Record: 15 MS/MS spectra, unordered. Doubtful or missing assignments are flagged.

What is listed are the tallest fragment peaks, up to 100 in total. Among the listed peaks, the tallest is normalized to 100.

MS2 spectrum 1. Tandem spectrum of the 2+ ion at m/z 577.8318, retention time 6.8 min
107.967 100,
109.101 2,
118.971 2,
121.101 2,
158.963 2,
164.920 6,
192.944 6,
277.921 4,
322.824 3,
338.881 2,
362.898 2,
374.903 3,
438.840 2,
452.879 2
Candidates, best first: unknown

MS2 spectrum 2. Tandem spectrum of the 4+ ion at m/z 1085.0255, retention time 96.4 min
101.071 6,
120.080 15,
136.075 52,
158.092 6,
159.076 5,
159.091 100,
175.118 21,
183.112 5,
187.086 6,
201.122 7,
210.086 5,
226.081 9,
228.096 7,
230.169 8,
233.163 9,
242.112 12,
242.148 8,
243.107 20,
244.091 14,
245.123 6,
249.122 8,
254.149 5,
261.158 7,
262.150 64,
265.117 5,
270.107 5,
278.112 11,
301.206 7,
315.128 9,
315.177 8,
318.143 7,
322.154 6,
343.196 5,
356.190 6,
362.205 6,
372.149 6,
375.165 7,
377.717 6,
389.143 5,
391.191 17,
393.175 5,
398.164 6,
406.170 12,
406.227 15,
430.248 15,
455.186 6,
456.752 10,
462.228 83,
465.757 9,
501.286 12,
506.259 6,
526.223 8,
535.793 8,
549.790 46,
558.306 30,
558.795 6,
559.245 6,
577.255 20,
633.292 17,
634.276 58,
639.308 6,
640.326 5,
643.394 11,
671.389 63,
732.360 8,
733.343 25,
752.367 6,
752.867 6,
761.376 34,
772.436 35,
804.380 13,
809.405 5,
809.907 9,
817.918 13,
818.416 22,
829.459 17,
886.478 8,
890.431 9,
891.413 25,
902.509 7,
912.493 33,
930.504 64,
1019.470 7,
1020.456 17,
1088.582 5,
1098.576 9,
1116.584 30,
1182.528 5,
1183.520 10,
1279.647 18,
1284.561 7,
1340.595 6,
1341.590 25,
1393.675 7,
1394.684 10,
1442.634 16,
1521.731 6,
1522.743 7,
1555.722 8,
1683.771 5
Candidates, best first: no confident match

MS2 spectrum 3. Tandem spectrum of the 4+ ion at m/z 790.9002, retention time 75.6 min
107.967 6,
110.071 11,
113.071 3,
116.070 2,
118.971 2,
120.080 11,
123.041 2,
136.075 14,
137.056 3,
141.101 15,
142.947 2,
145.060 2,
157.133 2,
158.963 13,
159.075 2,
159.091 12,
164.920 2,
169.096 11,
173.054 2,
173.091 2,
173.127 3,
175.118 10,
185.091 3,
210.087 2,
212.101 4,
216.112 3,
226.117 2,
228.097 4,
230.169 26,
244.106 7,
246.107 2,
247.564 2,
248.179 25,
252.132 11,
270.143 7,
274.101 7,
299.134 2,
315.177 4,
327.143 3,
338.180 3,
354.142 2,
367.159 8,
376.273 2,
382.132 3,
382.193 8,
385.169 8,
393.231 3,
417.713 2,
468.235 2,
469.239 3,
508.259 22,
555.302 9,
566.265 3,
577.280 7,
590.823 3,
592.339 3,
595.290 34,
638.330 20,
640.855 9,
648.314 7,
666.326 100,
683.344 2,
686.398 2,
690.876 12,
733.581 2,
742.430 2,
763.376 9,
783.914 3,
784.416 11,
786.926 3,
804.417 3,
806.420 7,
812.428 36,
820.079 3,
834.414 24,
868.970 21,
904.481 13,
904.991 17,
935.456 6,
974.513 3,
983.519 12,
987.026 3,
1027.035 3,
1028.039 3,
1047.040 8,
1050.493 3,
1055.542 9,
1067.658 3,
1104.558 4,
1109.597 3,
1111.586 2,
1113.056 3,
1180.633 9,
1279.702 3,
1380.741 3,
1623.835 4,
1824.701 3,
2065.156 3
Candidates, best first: not identified

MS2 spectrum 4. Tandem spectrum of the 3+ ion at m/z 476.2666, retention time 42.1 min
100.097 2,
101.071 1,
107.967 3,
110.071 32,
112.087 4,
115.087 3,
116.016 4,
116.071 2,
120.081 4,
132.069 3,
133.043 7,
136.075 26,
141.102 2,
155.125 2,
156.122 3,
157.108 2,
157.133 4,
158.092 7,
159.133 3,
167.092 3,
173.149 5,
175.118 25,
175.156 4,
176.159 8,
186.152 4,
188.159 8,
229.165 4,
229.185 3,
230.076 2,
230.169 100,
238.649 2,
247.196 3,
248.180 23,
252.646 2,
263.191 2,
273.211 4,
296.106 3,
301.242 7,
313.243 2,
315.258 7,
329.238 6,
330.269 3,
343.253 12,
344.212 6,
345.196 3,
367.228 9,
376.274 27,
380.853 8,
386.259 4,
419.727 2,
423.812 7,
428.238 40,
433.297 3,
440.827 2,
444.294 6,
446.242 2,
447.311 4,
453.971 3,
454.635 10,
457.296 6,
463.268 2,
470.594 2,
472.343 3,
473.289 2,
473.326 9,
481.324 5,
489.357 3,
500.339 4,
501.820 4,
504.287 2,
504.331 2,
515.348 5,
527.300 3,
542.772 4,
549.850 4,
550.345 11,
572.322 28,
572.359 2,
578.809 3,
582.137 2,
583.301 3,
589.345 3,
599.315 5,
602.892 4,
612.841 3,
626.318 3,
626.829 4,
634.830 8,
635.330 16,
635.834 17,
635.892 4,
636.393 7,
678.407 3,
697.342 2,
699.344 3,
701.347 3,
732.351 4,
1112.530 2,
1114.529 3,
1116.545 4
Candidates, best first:
1. (tmt)-INDC(cam)YK(tmt)R	possible, 60%
Fragment ions:
112.087 imm(R-17)
133.043 imm(C(cam))
136.075 imm(Y)
157.108 y1-18
158.092 y1-17
175.118 y1
230.169 intact tag
315.258 a1
343.253 b1
419.727 y4-17^2
428.238 y4^2
457.296 b2
470.594 parent-17^3
515.348 y2-17
542.772 y6^2
572.322 b3
678.407 y3-17
732.351 b4

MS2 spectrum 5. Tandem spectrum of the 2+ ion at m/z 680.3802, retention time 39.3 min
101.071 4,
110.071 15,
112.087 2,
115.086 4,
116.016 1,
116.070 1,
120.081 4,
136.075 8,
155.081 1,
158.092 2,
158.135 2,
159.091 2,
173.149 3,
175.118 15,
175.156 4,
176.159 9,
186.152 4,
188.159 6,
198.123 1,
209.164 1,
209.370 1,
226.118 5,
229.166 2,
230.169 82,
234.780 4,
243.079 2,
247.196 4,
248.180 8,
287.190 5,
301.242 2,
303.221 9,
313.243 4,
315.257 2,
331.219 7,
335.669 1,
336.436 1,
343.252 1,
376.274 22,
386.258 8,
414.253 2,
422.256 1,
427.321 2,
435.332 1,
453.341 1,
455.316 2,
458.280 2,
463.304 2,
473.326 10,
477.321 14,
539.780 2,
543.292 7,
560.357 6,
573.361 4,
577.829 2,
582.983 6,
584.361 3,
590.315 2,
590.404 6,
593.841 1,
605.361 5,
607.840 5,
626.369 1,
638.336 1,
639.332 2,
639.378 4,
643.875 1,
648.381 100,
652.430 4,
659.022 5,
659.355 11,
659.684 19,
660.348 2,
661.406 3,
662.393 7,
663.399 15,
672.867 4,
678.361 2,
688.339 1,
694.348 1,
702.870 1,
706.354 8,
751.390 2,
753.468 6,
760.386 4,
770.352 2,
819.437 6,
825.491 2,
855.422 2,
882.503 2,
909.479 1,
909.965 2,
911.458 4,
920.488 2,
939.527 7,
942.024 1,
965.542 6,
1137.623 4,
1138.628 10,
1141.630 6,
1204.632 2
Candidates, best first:
1. (tmt)-TM(ox)EYITK(tmt)	probable, 90%
Fragment ions:
136.075 imm(Y)
230.169 intact tag
303.221 a1
331.219 b1
376.274 y1
414.253 b2-64
477.321 y2
543.292 b3-64
590.404 y3
648.381 parent-64^2
706.354 b4-64
753.468 y4
770.352 b4
819.437 b5-64
882.503 y5
920.488 b6-64
965.542 y6-64

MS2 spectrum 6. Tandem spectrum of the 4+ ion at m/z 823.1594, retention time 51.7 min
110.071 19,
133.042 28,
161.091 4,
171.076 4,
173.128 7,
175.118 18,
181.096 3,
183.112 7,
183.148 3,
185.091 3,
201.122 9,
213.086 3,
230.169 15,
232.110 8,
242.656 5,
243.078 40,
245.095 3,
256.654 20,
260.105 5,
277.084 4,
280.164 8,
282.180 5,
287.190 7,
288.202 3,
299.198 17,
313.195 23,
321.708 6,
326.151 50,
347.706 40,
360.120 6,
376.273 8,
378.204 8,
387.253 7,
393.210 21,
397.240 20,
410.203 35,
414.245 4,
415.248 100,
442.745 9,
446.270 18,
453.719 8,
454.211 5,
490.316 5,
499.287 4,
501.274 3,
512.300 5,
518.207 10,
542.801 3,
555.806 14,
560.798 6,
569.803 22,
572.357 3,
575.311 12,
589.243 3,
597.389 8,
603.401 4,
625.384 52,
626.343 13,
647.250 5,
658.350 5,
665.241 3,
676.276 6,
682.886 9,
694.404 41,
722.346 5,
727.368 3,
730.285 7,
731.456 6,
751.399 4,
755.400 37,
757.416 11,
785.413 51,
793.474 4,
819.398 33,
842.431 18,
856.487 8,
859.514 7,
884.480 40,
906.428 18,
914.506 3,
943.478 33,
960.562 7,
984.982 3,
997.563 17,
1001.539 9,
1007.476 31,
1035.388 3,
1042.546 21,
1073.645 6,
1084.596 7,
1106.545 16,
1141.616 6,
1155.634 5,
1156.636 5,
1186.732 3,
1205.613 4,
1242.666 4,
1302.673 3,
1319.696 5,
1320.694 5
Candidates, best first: unassigned

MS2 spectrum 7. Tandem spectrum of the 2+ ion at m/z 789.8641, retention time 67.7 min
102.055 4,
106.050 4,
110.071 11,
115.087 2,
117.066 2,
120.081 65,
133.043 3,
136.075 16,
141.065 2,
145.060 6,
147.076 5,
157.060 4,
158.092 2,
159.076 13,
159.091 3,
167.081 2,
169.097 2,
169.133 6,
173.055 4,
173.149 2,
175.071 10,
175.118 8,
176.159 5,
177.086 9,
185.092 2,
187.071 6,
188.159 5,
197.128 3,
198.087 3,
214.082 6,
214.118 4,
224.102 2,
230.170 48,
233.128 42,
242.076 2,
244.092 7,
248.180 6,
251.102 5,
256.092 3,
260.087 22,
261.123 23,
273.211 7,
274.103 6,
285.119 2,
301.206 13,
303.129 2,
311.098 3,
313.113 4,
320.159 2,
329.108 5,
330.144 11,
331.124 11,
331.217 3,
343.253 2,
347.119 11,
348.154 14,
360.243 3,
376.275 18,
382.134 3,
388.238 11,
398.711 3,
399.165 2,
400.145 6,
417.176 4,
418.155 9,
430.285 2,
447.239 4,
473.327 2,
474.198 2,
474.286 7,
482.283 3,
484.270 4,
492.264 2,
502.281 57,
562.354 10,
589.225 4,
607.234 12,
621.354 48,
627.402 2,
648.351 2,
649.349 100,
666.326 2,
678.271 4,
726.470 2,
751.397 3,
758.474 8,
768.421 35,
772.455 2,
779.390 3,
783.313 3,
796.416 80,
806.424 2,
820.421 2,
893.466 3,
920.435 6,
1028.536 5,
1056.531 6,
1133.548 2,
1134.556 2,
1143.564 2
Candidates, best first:
1. (tmt)-ASNFFPYSSGDAS	confident, 99%
Fragment ions:
106.050 y1
117.066 int(SG-28)
120.081 imm(F)
136.075 imm(Y)
145.060 int(SG)
147.076 int(SS-28)
157.060 int(SS-18)
159.076 y2-18
173.055 int(GD)
175.071 int(SS)
177.086 y2
187.071 int(DA)
230.170 intact tag
233.128 int(PY-28)
242.076 int(SGD-18)
244.092 int(GDA)
251.102 int(YS)
260.087 int(SGD)
261.123 int(PY)
273.211 a1
274.103 y3-18
301.206 b1
330.144 int(PYS-18)
331.124 y4-18
347.119 int(SSGD)
348.154 int(PYS)
360.243 a2
388.238 b2
418.155 y5-18
474.286 a3
484.270 b3-18
502.281 b3
607.234 int(PYSSGD)
621.354 a4
649.349 b4
768.421 a5
779.390 b5-17
783.313 y8
796.416 b5
893.466 b6
1028.536 a7
1056.531 b7
1143.564 b8

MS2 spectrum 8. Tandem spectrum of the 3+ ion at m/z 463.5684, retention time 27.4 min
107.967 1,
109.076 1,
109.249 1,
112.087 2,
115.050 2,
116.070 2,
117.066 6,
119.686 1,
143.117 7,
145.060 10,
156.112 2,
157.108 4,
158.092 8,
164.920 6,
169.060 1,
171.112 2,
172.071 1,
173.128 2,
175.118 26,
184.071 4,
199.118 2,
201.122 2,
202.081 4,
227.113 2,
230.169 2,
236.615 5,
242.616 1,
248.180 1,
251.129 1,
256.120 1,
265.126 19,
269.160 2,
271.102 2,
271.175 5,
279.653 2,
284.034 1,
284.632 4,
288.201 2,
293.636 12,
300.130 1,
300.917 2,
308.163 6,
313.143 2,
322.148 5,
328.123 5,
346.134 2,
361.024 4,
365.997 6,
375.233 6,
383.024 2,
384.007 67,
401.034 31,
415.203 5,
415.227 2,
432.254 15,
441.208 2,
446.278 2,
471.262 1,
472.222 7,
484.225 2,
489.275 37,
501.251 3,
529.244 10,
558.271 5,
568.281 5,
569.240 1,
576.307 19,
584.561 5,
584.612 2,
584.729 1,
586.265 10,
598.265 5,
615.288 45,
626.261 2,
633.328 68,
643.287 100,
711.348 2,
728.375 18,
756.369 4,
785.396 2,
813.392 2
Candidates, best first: not identified

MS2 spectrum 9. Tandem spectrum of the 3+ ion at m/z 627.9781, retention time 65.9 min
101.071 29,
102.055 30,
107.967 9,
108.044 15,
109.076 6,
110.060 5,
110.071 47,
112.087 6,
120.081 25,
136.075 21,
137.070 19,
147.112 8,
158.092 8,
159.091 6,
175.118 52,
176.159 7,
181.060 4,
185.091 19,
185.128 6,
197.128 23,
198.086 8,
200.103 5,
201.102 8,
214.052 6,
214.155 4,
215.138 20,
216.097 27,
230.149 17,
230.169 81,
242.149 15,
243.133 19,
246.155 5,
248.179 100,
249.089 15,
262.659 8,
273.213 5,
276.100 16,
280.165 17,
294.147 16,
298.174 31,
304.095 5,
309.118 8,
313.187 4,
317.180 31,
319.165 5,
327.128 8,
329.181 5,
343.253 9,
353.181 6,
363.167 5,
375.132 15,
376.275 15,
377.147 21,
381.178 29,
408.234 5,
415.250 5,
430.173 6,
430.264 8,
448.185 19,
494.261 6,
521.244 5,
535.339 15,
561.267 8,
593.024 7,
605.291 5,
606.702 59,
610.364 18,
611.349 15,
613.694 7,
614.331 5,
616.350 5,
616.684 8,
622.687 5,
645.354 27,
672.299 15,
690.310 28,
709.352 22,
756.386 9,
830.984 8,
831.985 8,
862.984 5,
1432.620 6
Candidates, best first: no confident match

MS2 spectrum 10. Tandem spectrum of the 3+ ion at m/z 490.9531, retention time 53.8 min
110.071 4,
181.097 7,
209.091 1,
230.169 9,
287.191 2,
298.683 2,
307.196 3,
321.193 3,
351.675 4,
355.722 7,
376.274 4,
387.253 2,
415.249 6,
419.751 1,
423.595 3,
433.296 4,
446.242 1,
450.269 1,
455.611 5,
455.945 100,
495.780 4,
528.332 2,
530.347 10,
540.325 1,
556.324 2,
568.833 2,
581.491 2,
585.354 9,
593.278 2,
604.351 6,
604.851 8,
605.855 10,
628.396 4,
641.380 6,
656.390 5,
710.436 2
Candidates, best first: unidentified

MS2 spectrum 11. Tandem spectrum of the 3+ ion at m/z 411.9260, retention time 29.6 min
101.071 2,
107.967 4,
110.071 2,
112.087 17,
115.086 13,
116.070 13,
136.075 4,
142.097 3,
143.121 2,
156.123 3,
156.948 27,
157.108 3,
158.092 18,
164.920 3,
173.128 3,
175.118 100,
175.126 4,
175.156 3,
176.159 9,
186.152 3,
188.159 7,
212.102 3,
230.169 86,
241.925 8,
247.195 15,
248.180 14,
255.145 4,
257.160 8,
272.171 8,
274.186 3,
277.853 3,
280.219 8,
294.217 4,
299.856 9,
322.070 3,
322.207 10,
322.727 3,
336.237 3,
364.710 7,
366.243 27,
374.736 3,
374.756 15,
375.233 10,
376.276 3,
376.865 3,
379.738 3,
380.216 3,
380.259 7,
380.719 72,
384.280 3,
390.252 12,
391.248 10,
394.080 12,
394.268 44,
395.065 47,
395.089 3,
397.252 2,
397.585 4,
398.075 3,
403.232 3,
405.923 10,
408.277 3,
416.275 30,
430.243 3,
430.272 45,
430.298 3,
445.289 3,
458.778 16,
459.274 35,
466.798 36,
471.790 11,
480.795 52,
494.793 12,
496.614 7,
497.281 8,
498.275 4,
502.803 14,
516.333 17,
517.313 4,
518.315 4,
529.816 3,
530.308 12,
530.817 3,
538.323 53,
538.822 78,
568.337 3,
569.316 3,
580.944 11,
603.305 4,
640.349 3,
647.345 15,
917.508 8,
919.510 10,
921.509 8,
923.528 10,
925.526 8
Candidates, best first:
1. (tmt)-K(tmt)GSQTVR	probable, 85%
Fragment ions:
101.071 imm(Q)
112.087 imm(R-17)
157.108 y1-18
158.092 y1-17
175.118 y1
230.169 intact tag
257.160 y2-17
274.186 y2
294.217 b1^2
322.727 b2^2
366.243 b3^2
375.233 y3
405.923 parent-18^3
430.272 b4^2
471.790 b5-18^2
480.795 b5^2
647.345 y6

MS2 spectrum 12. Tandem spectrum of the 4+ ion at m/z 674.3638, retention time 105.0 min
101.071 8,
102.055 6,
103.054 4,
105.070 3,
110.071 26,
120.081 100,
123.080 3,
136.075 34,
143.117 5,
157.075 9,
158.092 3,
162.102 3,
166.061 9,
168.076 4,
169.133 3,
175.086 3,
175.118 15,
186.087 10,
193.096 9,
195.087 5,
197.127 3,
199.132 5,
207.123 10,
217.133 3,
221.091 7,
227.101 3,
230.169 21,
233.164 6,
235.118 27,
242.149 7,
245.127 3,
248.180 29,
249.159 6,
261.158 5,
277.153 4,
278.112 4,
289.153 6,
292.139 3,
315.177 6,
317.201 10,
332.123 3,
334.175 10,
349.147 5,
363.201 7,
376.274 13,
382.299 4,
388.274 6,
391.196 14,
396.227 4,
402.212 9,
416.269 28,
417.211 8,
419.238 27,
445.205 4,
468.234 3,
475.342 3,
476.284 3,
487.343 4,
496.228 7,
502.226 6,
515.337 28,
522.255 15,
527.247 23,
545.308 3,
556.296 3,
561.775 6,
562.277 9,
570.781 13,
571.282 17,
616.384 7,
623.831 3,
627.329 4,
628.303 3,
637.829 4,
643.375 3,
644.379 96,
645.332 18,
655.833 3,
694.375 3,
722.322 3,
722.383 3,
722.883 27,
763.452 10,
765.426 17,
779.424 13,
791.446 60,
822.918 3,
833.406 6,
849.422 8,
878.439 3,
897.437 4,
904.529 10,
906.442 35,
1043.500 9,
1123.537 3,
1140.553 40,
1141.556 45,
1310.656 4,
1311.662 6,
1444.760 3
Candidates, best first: unassigned

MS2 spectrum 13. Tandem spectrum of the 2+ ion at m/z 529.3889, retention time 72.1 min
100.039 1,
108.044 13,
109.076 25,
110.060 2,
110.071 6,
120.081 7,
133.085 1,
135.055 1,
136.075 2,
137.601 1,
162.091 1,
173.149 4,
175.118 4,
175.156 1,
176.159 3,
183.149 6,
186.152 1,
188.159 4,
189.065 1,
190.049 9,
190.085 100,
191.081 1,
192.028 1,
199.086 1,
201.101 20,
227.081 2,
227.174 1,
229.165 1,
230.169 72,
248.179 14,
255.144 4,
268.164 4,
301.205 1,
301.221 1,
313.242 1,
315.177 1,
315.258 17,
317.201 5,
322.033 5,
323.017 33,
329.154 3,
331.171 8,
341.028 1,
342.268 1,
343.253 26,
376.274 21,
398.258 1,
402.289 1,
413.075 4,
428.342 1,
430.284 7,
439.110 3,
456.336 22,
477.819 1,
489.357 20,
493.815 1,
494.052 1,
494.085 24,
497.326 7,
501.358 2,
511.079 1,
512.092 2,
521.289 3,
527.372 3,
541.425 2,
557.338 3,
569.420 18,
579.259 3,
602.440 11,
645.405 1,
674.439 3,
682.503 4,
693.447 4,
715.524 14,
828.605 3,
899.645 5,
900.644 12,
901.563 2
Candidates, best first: unidentified

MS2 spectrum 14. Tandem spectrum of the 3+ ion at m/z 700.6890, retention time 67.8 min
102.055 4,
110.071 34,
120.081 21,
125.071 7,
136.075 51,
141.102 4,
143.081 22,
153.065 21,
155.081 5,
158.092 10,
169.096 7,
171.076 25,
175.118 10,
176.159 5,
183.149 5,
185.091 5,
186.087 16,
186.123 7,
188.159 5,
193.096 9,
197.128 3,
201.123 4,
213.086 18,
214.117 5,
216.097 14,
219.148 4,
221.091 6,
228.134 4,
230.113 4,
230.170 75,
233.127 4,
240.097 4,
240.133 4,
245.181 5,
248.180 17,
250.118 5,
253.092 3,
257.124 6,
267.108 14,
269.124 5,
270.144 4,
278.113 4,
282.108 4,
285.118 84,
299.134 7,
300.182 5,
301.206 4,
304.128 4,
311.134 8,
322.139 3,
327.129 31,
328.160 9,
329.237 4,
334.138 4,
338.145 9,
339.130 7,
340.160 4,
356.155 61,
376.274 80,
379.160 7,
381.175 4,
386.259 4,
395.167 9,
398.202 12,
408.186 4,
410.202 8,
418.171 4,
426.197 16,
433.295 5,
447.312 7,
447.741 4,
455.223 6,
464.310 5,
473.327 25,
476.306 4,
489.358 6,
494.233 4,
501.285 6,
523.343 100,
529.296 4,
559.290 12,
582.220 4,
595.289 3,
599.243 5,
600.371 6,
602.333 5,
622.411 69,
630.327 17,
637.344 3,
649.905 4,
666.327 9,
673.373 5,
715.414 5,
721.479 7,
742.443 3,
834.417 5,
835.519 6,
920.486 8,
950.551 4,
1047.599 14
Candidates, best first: unassigned

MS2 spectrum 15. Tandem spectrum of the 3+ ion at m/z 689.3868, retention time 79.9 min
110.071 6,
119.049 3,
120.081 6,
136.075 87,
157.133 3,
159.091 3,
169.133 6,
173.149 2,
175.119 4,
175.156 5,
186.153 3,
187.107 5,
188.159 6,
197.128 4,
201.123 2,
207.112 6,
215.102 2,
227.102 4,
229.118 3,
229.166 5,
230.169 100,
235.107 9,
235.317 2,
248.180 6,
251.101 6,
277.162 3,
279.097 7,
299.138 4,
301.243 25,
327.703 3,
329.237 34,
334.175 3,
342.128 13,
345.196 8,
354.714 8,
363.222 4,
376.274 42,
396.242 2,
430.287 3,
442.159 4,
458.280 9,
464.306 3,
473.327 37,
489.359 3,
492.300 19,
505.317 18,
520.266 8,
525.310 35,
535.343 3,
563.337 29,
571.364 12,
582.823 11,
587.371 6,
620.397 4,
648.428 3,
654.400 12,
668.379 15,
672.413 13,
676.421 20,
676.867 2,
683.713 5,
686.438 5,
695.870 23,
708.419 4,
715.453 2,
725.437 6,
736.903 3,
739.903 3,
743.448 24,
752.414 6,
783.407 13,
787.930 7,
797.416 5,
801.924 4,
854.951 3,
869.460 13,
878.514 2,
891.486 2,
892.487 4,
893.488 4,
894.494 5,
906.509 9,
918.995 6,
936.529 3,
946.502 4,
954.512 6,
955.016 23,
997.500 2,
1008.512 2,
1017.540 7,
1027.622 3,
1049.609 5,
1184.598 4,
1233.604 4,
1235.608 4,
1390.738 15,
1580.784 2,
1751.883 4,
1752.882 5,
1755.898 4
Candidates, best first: unknown

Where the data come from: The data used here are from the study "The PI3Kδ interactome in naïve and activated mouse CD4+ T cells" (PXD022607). The specimen is from Mus musculus. Experimental condition: material: CD4+ T cell blasts; extract: streptavidin affinity purification; mixed: p110δ-AviTag vs control pull-down, unstimulated vs TCR-stimulated. The digest was prepared with trypsin. The spectra come from Q Exactive Plus, and fragmentation was by HCD.